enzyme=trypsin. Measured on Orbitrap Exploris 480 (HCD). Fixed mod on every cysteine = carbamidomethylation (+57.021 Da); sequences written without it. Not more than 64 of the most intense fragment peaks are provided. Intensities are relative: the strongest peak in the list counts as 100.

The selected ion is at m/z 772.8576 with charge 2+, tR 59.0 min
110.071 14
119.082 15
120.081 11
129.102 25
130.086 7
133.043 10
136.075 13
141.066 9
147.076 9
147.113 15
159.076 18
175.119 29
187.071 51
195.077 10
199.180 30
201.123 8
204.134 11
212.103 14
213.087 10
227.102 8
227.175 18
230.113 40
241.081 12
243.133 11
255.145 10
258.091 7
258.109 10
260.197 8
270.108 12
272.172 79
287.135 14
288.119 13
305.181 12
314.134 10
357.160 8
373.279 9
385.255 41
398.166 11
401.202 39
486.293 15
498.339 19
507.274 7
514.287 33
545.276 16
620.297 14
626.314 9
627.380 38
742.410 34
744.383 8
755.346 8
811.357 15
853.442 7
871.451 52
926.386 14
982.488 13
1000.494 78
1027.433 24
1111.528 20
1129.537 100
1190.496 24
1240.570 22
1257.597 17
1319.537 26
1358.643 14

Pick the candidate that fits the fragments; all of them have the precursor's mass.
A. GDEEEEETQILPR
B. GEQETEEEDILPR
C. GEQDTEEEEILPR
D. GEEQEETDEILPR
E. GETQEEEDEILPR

Option E. For the b and y ions, the match counts are 4 for A, 9 for B, 7 for C, 8 for D and 13 for E.

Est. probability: 0.99
Peak assignments: {"a2": 159.08, "y1": 175.12, "b2": 187.07, "IL-CO internal": 199.18, "TQ-H2O internal": 212.10, "IL internal": 227.18, "TQ internal": 230.11, "EI internal": 243.13, "y2-NH3": 255.15, "QE internal": 258.11, "b3-H2O": 270.11, "y2": 272.17, "b3": 288.12, "y3": 385.26, "b4-H2O": 398.17, "y4": 498.34, "y10-H2O(2+)": 620.30, "y5": 627.38, "y6": 742.41, "y7-H2O": 853.44, "y7": 871.45, "y8-H2O": 982.49, "y8": 1000.49, "y9-H2O": 1111.53, "y9": 1129.54, "y10-NH3": 1240.57, "y10": 1257.60, "y11": 1358.64}